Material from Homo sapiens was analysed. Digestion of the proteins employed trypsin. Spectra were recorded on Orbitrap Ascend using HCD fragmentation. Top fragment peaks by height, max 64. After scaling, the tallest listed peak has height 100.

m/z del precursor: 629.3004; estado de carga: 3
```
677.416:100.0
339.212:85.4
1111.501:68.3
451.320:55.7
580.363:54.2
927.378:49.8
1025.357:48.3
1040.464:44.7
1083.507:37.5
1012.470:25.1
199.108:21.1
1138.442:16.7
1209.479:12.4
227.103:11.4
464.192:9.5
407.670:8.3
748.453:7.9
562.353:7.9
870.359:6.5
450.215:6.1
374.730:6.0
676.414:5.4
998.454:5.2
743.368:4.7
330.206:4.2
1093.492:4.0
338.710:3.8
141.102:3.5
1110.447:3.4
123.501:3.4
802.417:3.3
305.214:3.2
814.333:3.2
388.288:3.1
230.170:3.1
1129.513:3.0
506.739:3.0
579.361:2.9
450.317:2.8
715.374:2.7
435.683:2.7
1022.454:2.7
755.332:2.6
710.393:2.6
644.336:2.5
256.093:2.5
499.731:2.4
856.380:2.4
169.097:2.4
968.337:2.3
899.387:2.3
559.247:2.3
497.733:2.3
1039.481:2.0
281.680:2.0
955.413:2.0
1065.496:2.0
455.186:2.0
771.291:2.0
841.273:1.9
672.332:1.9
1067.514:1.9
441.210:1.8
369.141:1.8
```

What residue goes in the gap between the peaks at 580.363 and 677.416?
A difference of 97.053 is observed; it matches proline (P), residue mass 97.053.

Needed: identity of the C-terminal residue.
Lysine (K).

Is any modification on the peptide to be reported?
Yes, it bears acetylation on the N-terminus, phosphorylation on S3 and a TMTpro tag on K14.

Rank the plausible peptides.
[Acetyl]-AAS[Phospho]DTERDGLAPEK[TMTpro] 98%

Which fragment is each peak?
- 141.10: int. AP-CO
- 169.10: int. AP
- 199.11: int. PE-CO
- 227.10: int. PE
- 281.68: y2-H2O++
- 305.21: intact tag
- 330.21: y3-H2O++
- 339.21: y3++
- 369.14: b4-H3PO4
- 374.73: y4++
- 435.68: b8-H3PO4++
- 451.32: y1
- 464.19: b9-H3PO4++
- 562.35: y2-H2O
- 580.36: y2
- 677.42: y3
- 710.39: y10++
- 748.45: y4
- 755.33: b7-H3PO4
- 802.42: y12-H3PO4++
- 870.36: b8-H3PO4
- 927.38: b9-H3PO4
- 968.34: b8
- 1025.36: b9
- 1040.46: b10-H3PO4
- 1110.45: a10
- 1111.50: b11-H3PO4
- 1138.44: b10
- 1209.48: b11